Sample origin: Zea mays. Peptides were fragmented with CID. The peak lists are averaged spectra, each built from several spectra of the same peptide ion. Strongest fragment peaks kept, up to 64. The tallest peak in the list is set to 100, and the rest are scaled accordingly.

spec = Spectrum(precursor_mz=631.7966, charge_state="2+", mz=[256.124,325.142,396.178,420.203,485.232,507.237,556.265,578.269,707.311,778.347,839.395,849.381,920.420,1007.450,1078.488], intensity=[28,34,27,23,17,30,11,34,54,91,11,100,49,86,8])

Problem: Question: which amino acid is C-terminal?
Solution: Lysine, K.

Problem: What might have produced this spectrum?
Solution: [Acetyl]-AAASAAAEASGESK
Probability correct: 99%
Close rivals: nothing close

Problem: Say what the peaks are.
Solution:
y9: 849.381
y8: 778.347
y11: 1007.450
y7: 707.311
y10: 920.420
b4-H2O: 325.142
y6: 578.269
y5: 507.237
b3: 256.124
b5-H2O: 396.178
y4: 420.203
b6: 485.232
b7: 556.265
y12: 1078.488

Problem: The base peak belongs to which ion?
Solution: The peak at m/z 849.381 is y9: the last 9 residues (AAEASGESK), charge 1+.

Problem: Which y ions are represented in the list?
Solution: y4, y5, y6, y7, y8, y9, y10, y11 and y12.

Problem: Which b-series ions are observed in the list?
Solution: b3, b6 and b7.

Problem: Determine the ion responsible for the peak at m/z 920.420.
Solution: mz=920.420; ion=y10; description=the last 10 residues (AAAEASGESK), charge 1+